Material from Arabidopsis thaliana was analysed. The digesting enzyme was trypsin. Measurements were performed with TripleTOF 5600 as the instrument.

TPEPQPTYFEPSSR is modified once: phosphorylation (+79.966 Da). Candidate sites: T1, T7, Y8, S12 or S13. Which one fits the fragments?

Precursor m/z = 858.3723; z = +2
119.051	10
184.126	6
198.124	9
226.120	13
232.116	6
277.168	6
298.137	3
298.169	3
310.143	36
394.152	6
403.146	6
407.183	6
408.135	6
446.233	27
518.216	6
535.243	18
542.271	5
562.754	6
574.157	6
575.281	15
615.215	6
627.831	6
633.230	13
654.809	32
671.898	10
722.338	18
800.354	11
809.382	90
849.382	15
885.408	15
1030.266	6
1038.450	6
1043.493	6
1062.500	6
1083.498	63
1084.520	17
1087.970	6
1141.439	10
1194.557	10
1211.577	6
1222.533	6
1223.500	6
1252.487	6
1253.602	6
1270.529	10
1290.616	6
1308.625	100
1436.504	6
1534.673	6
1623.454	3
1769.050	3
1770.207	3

site: T1 | peptide: T[Phospho]PEPQPTYFEPSSR. Checked against y11^2+ at 654.809, y9 at 1083.498 and y11 at 1308.625: T1 fits, no fit for T7. Localization to T1 is in line with y11^2+ at 654.809, y9 at 1083.498 and y11 at 1308.625; localization to Y8 is not. Localization to T1 is in line with y11^2+ at 654.809, y9 at 1083.498 and y11 at 1308.625; localization to S12 is not.

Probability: 0.99
Ion assignments: b3-98 at 310.14 | y4 at 446.23 | b5-98 at 535.24 | y5 at 575.28 | b5-18 at 615.22 | b5 at 633.23 | y11^2+ at 654.81 | y6 at 722.34 | p-98^2+ at 809.38 | y7 at 885.41 | b9-98 at 1043.49 | y9 at 1083.50 | b9 at 1141.44 | y10-17 at 1194.56 | y10 at 1211.58 | b10-18 at 1252.49 | y11-18 at 1290.62 | y11 at 1308.63